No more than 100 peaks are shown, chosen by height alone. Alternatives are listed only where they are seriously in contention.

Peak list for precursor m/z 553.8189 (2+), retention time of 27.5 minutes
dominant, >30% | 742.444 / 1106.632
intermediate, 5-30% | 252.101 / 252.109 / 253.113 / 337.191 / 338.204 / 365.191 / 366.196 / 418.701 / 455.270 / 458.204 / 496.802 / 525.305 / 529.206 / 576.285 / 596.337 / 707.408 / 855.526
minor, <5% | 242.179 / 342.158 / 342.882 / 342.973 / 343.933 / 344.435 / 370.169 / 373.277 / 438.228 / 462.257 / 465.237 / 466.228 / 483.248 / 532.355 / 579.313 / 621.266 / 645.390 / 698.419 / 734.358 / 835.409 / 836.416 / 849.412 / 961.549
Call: GGHIPNTGIIK (prob. 0.99)
Mods: none | Chemical formula: C49H83N15O14 | Theoretical neutral mass: 1105.6244 Da | Mass error: -1.0 ppm | Bonds covered: 7 of 10 | Taxon: Flavobacterium johnsoniae | Neutral mass: 1105.623 Da | Order not shown by the fragments: T7-G8, I9-K11
Fragment assignments:
252.11 → b(3)
365.19 → b(4)
370.17 → int PNTG
373.28 → y(3)
496.80 → y(9)++
525.31 → y(10)++
576.29 → b(6)
596.34 → int PNTGII
645.39 → y(6)
734.36 → b(8)
742.44 → y(7)
855.53 → y(8)
1106.63 → precursor

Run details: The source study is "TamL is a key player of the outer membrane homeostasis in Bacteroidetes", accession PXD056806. The sample material stems from Flavobacterium johnsoniae. Digestion: trypsin. The mass spectrometer was timsTOF Pro.